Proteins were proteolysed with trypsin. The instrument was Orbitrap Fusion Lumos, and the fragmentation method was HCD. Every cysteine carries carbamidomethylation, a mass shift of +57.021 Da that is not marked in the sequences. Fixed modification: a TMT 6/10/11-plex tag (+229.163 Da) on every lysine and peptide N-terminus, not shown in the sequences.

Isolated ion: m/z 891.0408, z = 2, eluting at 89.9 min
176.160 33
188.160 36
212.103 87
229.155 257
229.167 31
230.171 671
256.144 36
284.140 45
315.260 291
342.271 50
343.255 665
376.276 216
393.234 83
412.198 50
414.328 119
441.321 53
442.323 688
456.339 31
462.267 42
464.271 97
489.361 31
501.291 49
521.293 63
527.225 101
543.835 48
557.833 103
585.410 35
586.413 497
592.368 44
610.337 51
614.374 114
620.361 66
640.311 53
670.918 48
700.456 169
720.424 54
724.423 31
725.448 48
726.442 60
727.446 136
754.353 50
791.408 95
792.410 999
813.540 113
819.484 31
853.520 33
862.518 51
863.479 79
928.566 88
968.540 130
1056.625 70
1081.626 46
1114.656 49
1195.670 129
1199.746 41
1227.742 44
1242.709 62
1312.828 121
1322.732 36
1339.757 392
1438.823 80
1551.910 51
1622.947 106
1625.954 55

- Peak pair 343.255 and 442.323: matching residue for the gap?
  For a gap of 99.068, the match is valine (V), with residue mass 99.068.

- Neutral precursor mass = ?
  It is 1780.067 Da, since (m/z − 1.00728) × 2 gives that value.

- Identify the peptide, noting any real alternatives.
  1. IVPWQDLNPLK (99%)

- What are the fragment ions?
  212.103,internal NP
230.171,cleaved tag
256.144,internal PW-CO
284.140,internal PW
315.260,a1
343.255,b1
376.276,y1
412.198,internal PWQ
414.328,a2
442.323,b2
489.361,y2
527.225,internal PWQD
586.413,y3
640.311,internal PWQDL
700.456,y4
754.353,internal PWQDLN
813.540,y5
853.520,b5
928.566,y6
968.540,b6
1056.625,y7
1081.626,b7
1195.670,b8
1242.709,y8
1322.732,y9-NH3
1339.757,y9
1438.823,y10

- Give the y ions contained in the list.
  y1, y2, y3, y4, y5, y6, y7, y8, y9 and y10.